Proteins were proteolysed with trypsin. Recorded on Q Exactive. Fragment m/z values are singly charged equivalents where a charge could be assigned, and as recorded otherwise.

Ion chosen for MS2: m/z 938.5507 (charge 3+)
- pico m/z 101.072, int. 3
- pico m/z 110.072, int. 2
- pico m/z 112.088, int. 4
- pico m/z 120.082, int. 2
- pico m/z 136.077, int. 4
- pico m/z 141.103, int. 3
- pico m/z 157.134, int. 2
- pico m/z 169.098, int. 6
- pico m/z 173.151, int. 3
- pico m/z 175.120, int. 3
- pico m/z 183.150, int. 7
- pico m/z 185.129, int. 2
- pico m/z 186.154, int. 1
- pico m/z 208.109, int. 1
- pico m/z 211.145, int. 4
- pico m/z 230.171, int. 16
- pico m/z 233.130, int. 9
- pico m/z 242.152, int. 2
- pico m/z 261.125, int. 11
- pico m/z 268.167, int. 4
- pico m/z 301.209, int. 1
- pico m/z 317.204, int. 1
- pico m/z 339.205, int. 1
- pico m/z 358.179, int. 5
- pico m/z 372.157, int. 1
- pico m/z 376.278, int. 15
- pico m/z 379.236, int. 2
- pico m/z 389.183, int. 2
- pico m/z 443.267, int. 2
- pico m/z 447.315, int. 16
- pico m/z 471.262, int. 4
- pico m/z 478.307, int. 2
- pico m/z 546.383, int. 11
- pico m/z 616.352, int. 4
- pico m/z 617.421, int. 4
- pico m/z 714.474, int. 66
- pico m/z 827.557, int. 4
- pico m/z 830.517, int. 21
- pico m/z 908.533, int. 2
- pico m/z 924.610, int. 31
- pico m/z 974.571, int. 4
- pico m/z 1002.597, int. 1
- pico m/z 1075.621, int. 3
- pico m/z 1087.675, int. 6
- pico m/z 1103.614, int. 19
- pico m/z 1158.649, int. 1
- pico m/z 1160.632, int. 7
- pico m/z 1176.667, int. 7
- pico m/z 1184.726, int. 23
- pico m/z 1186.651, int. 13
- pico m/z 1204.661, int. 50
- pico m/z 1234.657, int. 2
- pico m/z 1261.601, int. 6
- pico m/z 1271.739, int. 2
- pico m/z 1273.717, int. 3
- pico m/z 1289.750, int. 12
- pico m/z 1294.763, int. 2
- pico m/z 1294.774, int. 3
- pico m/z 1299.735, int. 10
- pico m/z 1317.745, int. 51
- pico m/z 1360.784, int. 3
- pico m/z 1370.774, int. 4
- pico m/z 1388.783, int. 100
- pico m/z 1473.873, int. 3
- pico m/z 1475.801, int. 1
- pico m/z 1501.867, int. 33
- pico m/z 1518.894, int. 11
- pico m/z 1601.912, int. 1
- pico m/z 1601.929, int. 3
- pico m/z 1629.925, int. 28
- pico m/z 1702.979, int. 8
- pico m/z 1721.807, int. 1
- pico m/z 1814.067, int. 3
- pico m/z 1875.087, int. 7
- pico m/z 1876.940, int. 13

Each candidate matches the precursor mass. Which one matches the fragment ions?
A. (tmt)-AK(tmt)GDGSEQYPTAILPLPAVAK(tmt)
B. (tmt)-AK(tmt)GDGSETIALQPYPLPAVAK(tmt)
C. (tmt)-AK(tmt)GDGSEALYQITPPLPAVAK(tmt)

Choice B, (tmt)-AK(tmt)GDGSETIALQPYPLPAVAK(tmt). The b and y ion matches total 11 for A, 18 for B and 11 for C.

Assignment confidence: secure
Peak annotations:
mz,ion
1388.783,b10
714.474,y5
1317.745,b9
1204.661,b8
1501.867,b11
924.610,y7
1629.925,b12
1184.726,y9
830.517,b4
1103.614,b7
230.171,whole tag
447.315,y2
376.278,y1
1186.651,b8-H2O
1289.750,a9
546.383,y3
261.125,internal PY
1299.735,b9-H2O
233.130,internal PY-CO
183.150,internal PL-CO
1176.667,a8
169.098,internal PA
1087.675,y8
358.179,internal PYP
136.077,Imm-Y
617.421,y4
211.145,internal PL
974.571,b6
827.557,y6
268.167,internal PAV
471.262,internal PYPL
1370.774,b10-H2O
1473.873,a11
1360.784,a10
1075.621,a7
101.072,Imm-Q
1601.929,a12
141.103,internal PA-CO
379.236,internal PLPA
242.152,internal LQ
389.183,internal QPY
185.129,internal IA
157.134,internal IA-CO
478.307,internal PLPAV
339.205,internal LQP
301.209,b1